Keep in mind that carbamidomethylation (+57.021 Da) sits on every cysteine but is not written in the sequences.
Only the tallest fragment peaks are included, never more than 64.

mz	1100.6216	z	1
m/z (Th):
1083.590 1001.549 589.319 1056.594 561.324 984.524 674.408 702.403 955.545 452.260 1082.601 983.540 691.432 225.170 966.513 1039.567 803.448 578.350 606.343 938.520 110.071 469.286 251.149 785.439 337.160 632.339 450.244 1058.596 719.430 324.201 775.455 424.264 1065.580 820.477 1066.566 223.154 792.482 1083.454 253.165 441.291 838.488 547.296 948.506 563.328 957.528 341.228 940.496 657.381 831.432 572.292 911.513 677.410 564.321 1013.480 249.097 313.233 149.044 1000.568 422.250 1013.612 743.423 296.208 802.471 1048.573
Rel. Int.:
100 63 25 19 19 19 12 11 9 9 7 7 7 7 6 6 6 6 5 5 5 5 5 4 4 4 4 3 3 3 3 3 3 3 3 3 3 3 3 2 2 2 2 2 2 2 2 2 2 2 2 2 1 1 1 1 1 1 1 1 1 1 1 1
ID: RLAQHITYV (confidence 0.99)
Modifications: none
Theoretical neutral mass: 1099.6138 Da
Mass error: +0.5 ppm
Share of listed intensity explained: 54%
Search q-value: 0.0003
Protein: DNA replication licensing factor MCM7 (MCM7, P33993)
Measured neutral mass: 1099.614 Da
Matched peaks: y5+ (632.339), y7+ (831.432), b3+ (341.228), b4+ (469.286), b5+ (606.343), b6+ (719.430), b7+ (820.477), b8+ (983.540), b4-NH3+ (452.260), b5-NH3+ (589.319), b6-NH3+ (702.403), b7-H2O+ (802.471), b7-NH3+ (803.448), b8-NH3+ (966.513), a3+ (313.233), a4+ (441.291), a5+ (578.350), a6+ (691.432), a7+ (792.482), a8+ (955.545), prec-H2O+ (1082.601), prec-NH3+ (1083.590), internal HI-CO (223.154), internal HI (251.149), internal AQH (337.160), internal LAQH (450.244), Imm-H (110.071)

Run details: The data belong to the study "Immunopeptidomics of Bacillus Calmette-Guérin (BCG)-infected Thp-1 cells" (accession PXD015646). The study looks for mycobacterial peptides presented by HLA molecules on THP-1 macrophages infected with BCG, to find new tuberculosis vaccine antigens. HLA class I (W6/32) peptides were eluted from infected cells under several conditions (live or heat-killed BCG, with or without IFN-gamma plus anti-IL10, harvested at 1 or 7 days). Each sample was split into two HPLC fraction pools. Recorded for this sample: organism: Homo sapiens infected with Mycobacterium bovis BCG; strain: THP-1; material: macrophage-like cells (PMA-differentiated); treatment: infection with BCG-GFP; extract: HLA class I-bound peptides (W6/32 immunoprecipitation); fraction: pooled odd HPLC fractions. Undigested sample; no protease applied. MS instrument: Orbitrap Fusion Lumos.